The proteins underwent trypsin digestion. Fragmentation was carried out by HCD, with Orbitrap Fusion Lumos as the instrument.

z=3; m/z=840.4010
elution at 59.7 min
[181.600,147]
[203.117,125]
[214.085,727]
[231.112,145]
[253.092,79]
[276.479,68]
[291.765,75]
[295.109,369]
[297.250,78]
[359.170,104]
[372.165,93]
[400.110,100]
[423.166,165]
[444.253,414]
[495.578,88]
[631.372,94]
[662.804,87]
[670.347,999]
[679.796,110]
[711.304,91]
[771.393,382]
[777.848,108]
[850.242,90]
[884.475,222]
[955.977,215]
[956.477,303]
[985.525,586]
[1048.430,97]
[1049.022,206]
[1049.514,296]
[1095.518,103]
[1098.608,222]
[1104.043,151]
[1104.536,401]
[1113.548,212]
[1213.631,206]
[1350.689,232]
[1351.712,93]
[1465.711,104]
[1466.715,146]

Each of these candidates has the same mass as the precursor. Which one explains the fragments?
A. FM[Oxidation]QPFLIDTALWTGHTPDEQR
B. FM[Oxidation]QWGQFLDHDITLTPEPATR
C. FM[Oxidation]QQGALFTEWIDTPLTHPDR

B, FM[Oxidation]QWGQFLDHDITLTPEPATR.

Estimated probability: 99%
Explained peaks: 444.253 is y4; 670.347 is y6; 771.393 is y7; 884.475 is y8; 985.525 is y9; 1098.608 is y10; 1213.631 is y11; 1350.689 is y12; 1465.711 is y13; 955.977 is y17++; 1049.022 is y18++; 295.109 is b2; 423.166 is b3; 1104.043 is y19-H2O++; 1104.536 is y19-NH3++; 231.112 is b2-CH4SO; 359.170 is b3-CH4SO; 253.092 is internal-DH; 372.165 is internal-QWG; 956.477 is y17++ isotope; 1466.715 is y13 isotope